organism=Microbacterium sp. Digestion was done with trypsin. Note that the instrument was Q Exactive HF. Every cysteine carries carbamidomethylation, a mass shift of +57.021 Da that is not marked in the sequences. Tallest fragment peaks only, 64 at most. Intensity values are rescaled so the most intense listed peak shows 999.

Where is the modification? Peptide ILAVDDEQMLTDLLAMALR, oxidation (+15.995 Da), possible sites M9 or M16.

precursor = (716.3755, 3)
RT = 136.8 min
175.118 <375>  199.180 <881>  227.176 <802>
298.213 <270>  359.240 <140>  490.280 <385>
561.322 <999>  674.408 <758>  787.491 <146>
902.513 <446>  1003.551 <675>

The modification is on M9: ILAVDDEQM(ox)LTDLLAMALR. Supporting ion data: y5 at 561.322, y6 at 674.408 and y9 at 1003.551. Fit: M9, not M16.

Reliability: high, 99%
Peaks accounted for: 175.118 -> y1 | 359.240 -> y3 | 490.280 -> y4 | 561.322 -> y5 | 674.408 -> y6 | 787.491 -> y7 | 902.513 -> y8 | 1003.551 -> y9 | 227.176 -> b2 | 298.213 -> b3 | 199.180 -> a2